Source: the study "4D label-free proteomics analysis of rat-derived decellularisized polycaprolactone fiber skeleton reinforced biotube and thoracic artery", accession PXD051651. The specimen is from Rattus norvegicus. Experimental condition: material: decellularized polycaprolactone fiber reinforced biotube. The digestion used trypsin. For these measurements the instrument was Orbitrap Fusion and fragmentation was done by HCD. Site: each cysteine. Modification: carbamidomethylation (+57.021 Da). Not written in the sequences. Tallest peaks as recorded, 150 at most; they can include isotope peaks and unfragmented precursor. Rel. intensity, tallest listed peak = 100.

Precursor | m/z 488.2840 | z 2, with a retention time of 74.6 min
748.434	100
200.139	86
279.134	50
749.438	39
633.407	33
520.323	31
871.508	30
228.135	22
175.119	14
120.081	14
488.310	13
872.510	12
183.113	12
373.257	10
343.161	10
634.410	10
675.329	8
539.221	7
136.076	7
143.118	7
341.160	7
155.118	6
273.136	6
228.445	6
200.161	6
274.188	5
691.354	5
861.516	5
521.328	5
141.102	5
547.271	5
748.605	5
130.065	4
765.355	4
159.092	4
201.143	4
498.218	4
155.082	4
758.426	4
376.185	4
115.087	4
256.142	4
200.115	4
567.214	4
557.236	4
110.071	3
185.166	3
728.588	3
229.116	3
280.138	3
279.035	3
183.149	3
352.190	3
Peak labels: 175.119 = y1 +R; 274.188 = y2 +V; 373.257 = y3 +V; 520.323 = y4 +F; 633.407 = y5 +L; 748.434 = y6 +D; 861.516 = y7 +L; 228.135 = b2 +NL; 343.161 = b3 +D; 200.139 = a2; 229.116 = internal LD; 376.185 = internal DLF; 120.081 = Imm-F; 201.143 = a2 iso1; 521.328 = y4 iso1; 634.410 = y5 iso1; 749.438 = y6 iso1
Top candidate: NLDLFVVR
Certainty: 99%
Molecular formula: C45H74N12O12 | Calculated mass: 974.5549 Da | Precursor mass error: -1.5 ppm | Share of listed intensity explained: 60% | Bond coverage: 7 of 7 | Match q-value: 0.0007 | Taxon: Rattus norvegicus